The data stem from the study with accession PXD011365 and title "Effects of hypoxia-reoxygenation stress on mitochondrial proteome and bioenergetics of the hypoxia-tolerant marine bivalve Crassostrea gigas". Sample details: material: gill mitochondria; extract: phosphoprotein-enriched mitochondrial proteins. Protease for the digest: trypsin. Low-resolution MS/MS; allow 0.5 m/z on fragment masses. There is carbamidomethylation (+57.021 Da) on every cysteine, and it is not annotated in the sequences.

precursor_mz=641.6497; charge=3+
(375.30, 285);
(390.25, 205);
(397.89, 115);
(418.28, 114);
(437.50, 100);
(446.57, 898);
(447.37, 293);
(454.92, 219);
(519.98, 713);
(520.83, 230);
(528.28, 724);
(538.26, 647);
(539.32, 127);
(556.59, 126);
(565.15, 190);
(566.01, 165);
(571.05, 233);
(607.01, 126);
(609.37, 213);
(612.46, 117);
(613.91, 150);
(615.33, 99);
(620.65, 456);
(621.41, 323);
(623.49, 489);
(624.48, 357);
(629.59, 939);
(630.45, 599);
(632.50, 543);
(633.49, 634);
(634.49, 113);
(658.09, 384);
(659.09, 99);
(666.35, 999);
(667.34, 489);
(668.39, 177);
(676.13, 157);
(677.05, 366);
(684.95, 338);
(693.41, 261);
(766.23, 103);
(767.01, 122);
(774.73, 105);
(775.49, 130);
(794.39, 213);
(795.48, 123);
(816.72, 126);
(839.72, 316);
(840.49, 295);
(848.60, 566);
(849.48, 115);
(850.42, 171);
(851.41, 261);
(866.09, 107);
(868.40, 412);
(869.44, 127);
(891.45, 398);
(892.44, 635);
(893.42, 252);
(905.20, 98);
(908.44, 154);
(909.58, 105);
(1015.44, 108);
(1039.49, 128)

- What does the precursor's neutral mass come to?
  M = (m/z − 1.00728) × 3 = 1921.927 Da.

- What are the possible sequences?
  NINDNSPIFNQGAYTVR (confidence 0.99)

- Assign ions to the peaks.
  375.30 → y3+ +TVR
538.26 → y4+ +Y
609.37 → y5+ +A
666.35 → y6+ +G
794.39 → y7+ +Q
397.89 → y7++
908.44 → y8+ +N
454.92 → y8++
528.28 → y9++ +F
633.49 → y11++ +PI
677.05 → y12++ +S
848.60 → y15++ +NDN
905.20 → y16++ +I
868.40 → b8+
1015.44 → b9+ +F
629.59 → b11++ +NQ
658.09 → b12++ +G
693.41 → b13++ +A
850.42 → b8-H2O+
866.09 → b16-H2O++
539.32 → y4+ M+1
667.34 → y6+ M+1
795.48 → y7+ M+1
869.44 → b8+ M+1
909.58 → y8+ M+1

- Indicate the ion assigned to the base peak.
  The peak at m/z 666.35 is y6+: the last 6 residues (GAYTVR), charge 1+.

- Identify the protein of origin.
  Cadherin domain-containing protein (A0A8W8LX26), residues 1028 to 1044 (other genes whose proteins hold it: 2).

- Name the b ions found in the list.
  b8, b9, b11, b12 and b13.